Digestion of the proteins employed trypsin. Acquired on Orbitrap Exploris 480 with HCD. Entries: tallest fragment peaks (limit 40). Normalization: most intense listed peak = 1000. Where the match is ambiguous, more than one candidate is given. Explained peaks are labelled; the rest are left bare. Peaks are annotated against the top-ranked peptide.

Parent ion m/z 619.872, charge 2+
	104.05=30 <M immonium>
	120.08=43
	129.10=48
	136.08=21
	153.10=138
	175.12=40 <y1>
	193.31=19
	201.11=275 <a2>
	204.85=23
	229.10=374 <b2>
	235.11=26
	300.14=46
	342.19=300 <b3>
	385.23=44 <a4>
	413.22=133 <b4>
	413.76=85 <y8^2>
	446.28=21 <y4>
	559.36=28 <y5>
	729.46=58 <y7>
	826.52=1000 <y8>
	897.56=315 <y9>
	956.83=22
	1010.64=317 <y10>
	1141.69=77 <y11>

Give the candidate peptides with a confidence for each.
PMLAPGLLATVR, probability 99%